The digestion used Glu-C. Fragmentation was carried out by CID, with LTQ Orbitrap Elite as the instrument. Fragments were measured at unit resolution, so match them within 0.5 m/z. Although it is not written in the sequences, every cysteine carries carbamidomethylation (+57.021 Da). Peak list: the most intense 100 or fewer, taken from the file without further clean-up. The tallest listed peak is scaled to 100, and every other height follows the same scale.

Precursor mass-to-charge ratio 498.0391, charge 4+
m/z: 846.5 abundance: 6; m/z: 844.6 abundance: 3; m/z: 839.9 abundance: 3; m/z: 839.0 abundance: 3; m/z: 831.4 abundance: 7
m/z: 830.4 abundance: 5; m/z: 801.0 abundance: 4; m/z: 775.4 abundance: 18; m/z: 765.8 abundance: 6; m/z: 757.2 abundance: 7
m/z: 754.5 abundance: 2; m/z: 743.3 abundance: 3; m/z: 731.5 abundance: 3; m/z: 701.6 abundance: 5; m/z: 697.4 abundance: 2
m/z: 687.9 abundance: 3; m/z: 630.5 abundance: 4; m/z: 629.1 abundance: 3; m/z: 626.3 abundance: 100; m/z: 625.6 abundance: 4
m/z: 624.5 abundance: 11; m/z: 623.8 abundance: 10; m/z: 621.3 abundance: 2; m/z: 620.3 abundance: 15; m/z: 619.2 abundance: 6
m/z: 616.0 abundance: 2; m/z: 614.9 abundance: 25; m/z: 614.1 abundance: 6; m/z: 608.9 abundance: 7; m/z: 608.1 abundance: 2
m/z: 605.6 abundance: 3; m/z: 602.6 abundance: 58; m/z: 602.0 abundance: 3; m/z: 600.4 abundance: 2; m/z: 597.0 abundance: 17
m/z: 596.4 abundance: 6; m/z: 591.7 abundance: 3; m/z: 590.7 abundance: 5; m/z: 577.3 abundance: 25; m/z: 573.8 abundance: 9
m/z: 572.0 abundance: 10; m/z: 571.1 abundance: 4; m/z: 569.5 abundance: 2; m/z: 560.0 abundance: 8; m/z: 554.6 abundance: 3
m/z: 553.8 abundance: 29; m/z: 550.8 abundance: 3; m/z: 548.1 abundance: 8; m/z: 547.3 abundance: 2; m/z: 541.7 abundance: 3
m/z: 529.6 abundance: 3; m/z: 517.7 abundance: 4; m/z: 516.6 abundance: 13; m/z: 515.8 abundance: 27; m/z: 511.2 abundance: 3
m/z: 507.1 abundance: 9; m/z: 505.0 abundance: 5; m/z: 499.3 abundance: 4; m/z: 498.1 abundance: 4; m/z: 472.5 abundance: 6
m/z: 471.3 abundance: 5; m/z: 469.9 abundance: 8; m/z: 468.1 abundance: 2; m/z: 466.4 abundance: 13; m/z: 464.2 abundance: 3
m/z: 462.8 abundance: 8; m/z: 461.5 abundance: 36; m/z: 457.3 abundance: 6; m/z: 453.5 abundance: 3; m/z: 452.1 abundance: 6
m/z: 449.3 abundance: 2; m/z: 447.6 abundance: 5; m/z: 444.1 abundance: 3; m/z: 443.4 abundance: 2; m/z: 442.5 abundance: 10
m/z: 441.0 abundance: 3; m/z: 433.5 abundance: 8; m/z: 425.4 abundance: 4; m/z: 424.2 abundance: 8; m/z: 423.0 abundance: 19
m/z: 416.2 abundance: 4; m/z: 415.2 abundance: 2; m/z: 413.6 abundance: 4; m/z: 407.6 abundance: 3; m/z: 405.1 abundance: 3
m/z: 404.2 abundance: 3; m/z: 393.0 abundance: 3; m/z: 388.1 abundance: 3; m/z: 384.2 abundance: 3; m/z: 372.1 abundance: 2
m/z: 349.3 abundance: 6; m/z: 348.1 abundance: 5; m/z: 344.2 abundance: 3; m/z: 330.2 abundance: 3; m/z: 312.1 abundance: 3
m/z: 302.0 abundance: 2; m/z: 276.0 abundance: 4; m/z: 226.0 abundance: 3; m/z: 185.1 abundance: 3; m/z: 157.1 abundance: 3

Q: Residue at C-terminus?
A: Glutamate (E).

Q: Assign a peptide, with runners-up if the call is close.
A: {"IAKQSSKTDVSPKKSKKE": "99%"}

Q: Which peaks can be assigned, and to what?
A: b2 (185.1) | y3 (404.2) | b8^2 or y7^2 (423.0) | y8^2 (466.4) | y9^2 (515.8) | b16^3 (572.0) | y16^3 (602.6) | b17^3 or y11-H2O^2 (614.9) | y11^2 (623.8) | y17^3 (626.3) | b7 (743.3) | y14^2 (775.4)

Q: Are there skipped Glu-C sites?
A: Zero missed sites.

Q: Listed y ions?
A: y3, y8, y9, y11, y14, y16 and y17.

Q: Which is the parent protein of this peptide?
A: Protein gar2 (gar2, P41891), residues 40 to 57.

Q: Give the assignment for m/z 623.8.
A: The identity of the m/z 623.8 peak is y11^2: the last 11 residues (TDVSPKKSKKE), charge 2+.